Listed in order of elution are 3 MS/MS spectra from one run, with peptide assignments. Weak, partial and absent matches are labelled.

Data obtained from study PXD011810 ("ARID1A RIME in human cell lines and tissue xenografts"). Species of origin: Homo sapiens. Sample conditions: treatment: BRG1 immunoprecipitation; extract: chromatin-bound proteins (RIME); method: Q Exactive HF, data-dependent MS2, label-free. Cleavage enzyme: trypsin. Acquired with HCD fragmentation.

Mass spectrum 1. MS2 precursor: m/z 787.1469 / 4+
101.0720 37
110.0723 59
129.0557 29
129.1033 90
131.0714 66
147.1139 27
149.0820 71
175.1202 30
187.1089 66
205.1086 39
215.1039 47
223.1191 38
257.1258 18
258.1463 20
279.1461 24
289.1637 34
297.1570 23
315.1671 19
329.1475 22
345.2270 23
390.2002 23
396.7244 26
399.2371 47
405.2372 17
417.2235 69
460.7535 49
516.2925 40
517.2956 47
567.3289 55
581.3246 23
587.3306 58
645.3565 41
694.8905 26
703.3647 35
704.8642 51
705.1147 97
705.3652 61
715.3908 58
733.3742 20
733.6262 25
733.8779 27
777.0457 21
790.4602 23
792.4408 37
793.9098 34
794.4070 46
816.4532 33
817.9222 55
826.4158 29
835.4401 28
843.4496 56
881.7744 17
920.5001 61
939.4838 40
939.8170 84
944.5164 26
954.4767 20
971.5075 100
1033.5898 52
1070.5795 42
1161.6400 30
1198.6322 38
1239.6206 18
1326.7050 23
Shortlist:
1) DVNPGGKEETPGQRPAVTETHQLAELNEK with an M+1 precursor	45%
2) DVNPGGKEETPGQ[+0.9840]RPAVTETHQLAELNEK	30%
3) DVNPGGKEETPGQRPAVTETHQ[+0.9840]LAELNEK	5%
Observed mass: 3144.558 Da (M+1 peak)
Peak assignments (top candidate): {"147.1139": "y1", "390.2002": "y3", "703.3647": "y6", "816.4532": "y7", "944.5164": "y8", "826.4158": "y22+++", "939.4838": "y26+++", "704.8642": "y26++++", "733.3742": "y27++++", "215.1039": "b2", "329.1475": "b3", "777.0457": "b22+++", "129.1033": "y1-H2O", "258.1463": "y2-H2O", "187.1089": "a2", "101.0720": "imm. Q", "110.0723": "imm. H", "705.1147": "y26++++ isotope", "705.3652": "y26++++ 2nd isotope", "733.6262": "y27++++ isotope", "733.8779": "y27++++ 2nd isotope", "939.8170": "y26+++ isotope"}

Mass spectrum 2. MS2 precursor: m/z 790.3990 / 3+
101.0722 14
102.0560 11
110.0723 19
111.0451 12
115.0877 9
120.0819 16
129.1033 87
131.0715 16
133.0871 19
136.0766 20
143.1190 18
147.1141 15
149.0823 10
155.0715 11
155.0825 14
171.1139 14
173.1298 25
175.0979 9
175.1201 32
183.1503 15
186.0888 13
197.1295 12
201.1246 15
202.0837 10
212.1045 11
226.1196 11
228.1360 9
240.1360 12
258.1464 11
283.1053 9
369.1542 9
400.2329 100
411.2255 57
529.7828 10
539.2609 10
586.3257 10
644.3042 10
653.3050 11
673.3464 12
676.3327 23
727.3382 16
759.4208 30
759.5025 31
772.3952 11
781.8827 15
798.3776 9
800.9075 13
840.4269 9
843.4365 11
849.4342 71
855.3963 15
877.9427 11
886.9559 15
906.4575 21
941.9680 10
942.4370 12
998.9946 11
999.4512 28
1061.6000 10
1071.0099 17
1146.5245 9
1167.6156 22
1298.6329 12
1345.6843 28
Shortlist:
1) GLGGSGGAGGPPGTPYELAKEDPQR with an M+1 precursor	99%
Calculated monoisotopic mass: 2367.1455 Da | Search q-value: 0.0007 | Observed mass: 2368.175 Da (M+1 peak)
Peak assignments: {"175.1201": "y1", "400.2329": "y3", "644.3042": "y5", "772.3952": "y6", "843.4365": "y7", "1345.6843": "y11", "673.3464": "y11++", "800.9075": "y14++", "849.4342": "y15++", "877.9427": "y16++", "906.4575": "y17++", "941.9680": "y18++", "998.9946": "y20++", "171.1139": "b2", "228.1360": "b3", "840.4269": "y15-H2O++", "539.2609": "b8-H2O", "653.3050": "b10-H2O", "143.1190": "a2", "186.0888": "internal GGA", "202.0837": "internal GGS", "212.1045": "internal GGP", "101.0722": "imm. Q", "102.0560": "imm. E", "136.0766": "imm. Y"}

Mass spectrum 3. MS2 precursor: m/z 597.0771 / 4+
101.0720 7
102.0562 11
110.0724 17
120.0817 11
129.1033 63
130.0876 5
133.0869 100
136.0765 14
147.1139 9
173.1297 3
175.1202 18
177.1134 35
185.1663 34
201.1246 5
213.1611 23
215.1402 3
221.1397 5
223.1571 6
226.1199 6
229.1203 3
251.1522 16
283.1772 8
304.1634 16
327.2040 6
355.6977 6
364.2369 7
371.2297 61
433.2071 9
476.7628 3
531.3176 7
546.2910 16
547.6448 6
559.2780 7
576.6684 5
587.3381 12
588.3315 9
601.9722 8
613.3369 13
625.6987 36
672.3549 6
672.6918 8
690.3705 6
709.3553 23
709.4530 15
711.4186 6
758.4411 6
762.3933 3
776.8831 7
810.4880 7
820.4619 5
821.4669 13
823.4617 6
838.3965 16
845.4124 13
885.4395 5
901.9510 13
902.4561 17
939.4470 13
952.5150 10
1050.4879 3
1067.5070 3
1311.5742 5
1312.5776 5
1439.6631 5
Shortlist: unidentified
Observed mass: 2384.279 Da